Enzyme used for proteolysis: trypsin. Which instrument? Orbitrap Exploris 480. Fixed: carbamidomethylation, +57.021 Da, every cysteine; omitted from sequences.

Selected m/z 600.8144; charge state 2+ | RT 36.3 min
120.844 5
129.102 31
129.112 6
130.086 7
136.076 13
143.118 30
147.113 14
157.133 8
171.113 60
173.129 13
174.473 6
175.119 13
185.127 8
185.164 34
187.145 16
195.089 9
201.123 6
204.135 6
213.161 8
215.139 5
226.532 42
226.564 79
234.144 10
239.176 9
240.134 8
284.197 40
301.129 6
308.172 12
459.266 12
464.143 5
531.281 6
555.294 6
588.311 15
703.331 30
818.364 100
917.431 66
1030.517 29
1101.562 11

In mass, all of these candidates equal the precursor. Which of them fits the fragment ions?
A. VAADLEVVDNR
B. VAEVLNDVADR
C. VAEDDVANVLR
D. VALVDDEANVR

Candidate D.

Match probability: 0.99
Fragment ions: 818.364 y7, 917.431 y8, 171.113 b2, 284.197 b3, 185.164 int(LV-CO), 143.118 a2, 703.331 y6, 1030.517 y9, 588.311 y5, 175.119 y1, 459.266 y4, 1101.562 y10, 213.161 int(LV), 185.127 int(AL), 157.133 int(AL-CO), 129.112 imm(R)